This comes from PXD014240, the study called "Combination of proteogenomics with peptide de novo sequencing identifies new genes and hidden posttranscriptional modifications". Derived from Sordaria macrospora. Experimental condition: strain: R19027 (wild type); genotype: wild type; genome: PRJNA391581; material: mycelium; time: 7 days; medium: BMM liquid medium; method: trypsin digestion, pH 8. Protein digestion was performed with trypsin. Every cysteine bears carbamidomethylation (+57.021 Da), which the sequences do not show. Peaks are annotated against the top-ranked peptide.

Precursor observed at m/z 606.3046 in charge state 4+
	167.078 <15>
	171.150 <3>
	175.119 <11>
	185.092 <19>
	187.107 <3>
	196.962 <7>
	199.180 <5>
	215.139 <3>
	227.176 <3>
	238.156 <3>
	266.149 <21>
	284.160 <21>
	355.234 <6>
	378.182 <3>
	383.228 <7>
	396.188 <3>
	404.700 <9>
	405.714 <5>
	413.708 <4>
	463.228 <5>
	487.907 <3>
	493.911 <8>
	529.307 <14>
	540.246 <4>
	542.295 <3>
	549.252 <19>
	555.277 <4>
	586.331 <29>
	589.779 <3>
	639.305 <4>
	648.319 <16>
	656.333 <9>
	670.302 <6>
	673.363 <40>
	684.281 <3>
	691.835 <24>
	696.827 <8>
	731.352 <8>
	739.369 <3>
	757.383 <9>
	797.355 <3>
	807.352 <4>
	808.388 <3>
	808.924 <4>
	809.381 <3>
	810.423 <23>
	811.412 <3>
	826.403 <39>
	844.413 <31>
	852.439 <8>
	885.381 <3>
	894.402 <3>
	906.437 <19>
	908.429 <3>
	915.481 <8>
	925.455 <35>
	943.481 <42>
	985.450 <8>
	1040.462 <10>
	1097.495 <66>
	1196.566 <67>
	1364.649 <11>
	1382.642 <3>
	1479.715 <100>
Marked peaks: {"y1 +R": 175.119, "y5": 529.307, "y6 +G": 586.331, "y7 +S": 673.363, "y8 +H": 810.423, "y8^2": 405.714, "y9 +D": 925.455, "y9^2": 463.228, "y10 +D": 1040.462, "y11 +G": 1097.495, "y11^2": 549.252, "y12 +V": 1196.566, "y13^2 +V": 648.319, "y14^2 +S": 691.835, "y15 +P": 1479.715, "y15^3": 493.911, "b5": 542.295, "b6 +N": 656.333, "b7 +T": 757.383, "b8 +S": 844.413, "b9 +V": 943.481, "y9-17": 908.429, "y11-18^2": 540.246, "y12-18^2": 589.779, "y14-18": 1364.649, "y15-18^2": 731.352, "b6-17": 639.305, "b7-18": 739.369, "b8-18": 826.403, "b8-18^2": 413.708, "b11-18^2": 555.277, "internal PS": 185.092, "internal SV": 187.107, "internal SVP-18": 266.149, "internal SVP": 284.160, "internal VPSV": 383.228}
Likeliest peptide: KLGENNTSVPSVVGDDHSGPGSIR
Confidence: 0.99
PTMs: none | Formula: C100H164N32O38 | Precursor mass error: +0.4 ppm | Matched intensity: 83% | Cleavages seen: 16 of 23 | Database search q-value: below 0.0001 | Precursor neutral mass: 2421.189 Da | Order not fixed by the main ion series: K1-N5, P20-I23